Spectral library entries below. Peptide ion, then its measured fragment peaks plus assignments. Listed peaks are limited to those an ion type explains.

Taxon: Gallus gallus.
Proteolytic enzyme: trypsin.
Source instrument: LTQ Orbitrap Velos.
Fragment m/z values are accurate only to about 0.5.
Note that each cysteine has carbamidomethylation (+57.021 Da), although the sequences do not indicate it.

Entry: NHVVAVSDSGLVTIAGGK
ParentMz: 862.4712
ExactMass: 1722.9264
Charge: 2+
mz: [252.16,332.41,351.27,450.33,521.40,546.40,603.32,620.42,645.56,822.46,891.52,902.69,1017.69,1018.70,1079.70,1104.69,1105.67,1178.68,1179.81,1203.73,1204.76,1274.71,1275.81,1373.85,1463.81,1472.89,1473.97]
intensity: [10,9,30,17,29,17,9,46,8,21,8,20,31,13,11,100,49,19,9,37,12,59,25,67,8,30,13]
annotation: ["b2","y4","b3","b4","b5","y6","b6-NH3","b6","y7","b8","b9-H2O","y10","y11","y11 13C","b11","y12","y12 13C","b12","b12 13C","y13","y13 13C","y14","y14 13C","y15","b15","y16","y16 13C"]
Conf.: confident, 99%

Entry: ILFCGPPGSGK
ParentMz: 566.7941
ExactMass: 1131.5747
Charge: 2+
mz: [199.16,227.14,291.22,348.38,374.33,445.07,453.88,506.38,510.36,534.19,535.24,542.35,543.37,581.34,599.37,600.43,759.46,760.44,906.50,907.50,1019.48]
intensity: [11,14,3,3,8,11,100,4,25,11,5,20,2,4,74,19,53,17,83,26,7]
annotation: ["a2","b2","y3","y4","b3","y5 or y9-H2O²⁺","y9²⁺","a4","y10²⁺","b4","b4 13C","y6","y6 13C","y7-H2O","y7","y7 13C","y8","y8 13C","y9","y9 13C","y10"]
Conf.: confident, 99%

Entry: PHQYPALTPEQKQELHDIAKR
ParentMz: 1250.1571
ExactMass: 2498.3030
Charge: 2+
mz: [487.45,488.47,498.47,508.31,526.21,602.38,694.45,739.50,790.60,796.69,807.50,852.65,853.62,890.65,908.60,909.63,981.62,987.79,1060.16,1069.38,1092.69,1109.71,1110.81,1116.68,1133.50,1134.62,1201.69,1220.83,1347.85,1348.82,1349.76,1365.87,1366.90,1390.79,1494.89,1574.89,1591.90,1592.90,1647.86,1648.78,1675.91,1692.99,1694.03,1761.02,1761.94,1788.12,1806.01,1807.10,1877.14,1898.05,1899.16,1956.14,1974.20,1975.20]
intensity: [23,5,4,4,4,11,4,10,4,12,17,18,6,13,10,7,8,24,11,34,4,8,5,9,12,6,11,9,5,9,5,17,12,4,7,9,100,63,5,5,6,31,32,9,5,5,11,7,9,8,4,13,60,57]
annotation: ["y4","y4 13C","a4","b4-H2O","b4","y5","b6","y6","b7-NH3","y13²⁺","b7","y7","y7 13C","b8-H2O","b8","b8 13C","y8","y17²⁺","y18-H2O²⁺","y18²⁺","y9-NH3","y9","y9 13C","b10-H2O","y19²⁺","b10","y20²⁺","y10-NH3","y11-H2O","y11-NH3","y11-NH3 13C","y11","y11 13C","b12","y12","y13-NH3","y13","y13 13C","b14","b14 13C","y14-NH3","y14","y14 13C","b15","b15 13C","y15-H2O","y15","y15 13C","y16","b16","b16 13C","y17-H2O","y17","y17 13C"]
Conf.: confident, 99%